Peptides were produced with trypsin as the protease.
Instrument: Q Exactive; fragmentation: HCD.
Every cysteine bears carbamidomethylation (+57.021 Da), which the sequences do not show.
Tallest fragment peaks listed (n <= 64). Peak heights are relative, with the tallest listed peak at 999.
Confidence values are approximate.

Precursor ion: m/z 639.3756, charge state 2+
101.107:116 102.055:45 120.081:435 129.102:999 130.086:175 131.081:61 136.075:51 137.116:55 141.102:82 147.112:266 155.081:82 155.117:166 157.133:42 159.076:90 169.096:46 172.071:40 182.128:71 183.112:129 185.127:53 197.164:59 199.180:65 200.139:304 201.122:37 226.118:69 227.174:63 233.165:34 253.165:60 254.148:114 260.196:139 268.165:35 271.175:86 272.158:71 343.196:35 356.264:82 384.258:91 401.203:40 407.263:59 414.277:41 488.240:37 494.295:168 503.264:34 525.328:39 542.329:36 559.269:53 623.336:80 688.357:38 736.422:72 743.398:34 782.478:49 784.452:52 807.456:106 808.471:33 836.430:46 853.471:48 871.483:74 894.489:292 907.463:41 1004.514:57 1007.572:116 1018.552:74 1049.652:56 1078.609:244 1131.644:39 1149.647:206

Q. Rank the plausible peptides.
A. KAALSALESFLK - 0.99

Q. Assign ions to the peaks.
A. a1 = 101.107; imm E = 102.055; imm F = 120.081; y1-H2O = 129.102; y1-NH3 = 130.086; int. SA-CO = 131.081; y1 = 147.112; int. AL-CO = 157.133; int. SA = 159.076; b2-H2O = 182.128; b2-NH3 = 183.112; int. AL = 185.127; b2 = 200.139; int. LS = 201.122; b3-H2O = 253.165; b3-NH3 = 254.148; y2 = 260.196; b3 = 271.175; int. ALS = 272.158; int. AALS = 343.196; a4 = 356.264; b4 = 384.258; int. SALE = 401.203; y3 = 407.263; y4 = 494.295; b6 = 542.329; y5 = 623.336; y6 = 736.422; b8 = 784.452; y7 = 807.456; b9-H2O = 853.471; b9 = 871.483; y8 = 894.489; y9 = 1007.572; b10 = 1018.552; y10 = 1078.609; b11 = 1131.644; y11 = 1149.647